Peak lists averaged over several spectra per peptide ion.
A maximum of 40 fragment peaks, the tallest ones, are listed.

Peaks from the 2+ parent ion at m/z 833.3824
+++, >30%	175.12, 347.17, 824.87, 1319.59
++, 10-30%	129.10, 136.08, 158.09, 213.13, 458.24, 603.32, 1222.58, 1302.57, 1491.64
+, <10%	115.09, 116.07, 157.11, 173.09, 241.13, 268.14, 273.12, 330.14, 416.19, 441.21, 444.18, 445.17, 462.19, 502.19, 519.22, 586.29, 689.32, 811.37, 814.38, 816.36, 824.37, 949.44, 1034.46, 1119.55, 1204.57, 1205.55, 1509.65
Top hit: RTAEQNNYGIGN[+0.9840]GDR, probability 0.99
Formula: C66H104N24O27 | Bond coverage: 10 of 14
Assigned peaks: y1+ 175.12, y3+ 347.17, y4+ 462.19, y5+ 519.22, y7+ 689.32, y14+ 1509.65, b4+ 458.24, b5+ 586.29, b7+ 814.38, b9+ 1034.46, b11+ 1204.57, b12+ 1319.59, b14+ 1491.64, y1-H2O+ 157.11, y1-NH3+ 158.09, y2-NH3+ 273.12, y3-NH3+ 330.14, y4-H2O+ 444.18, y4-NH3+ 445.17, y5-NH3+ 502.19, b2-NH3+ 241.13, b4-NH3+ 441.21, b12-NH3+ 1302.57, precursor-H2O++ 824.37, precursor-NH3++ 824.87, internal-TA 173.09, immonium Y 136.08, b11+ 13C 1205.55

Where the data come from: The biological source of the sample is Escherichia coli. How were the ions fragmented? By HCD.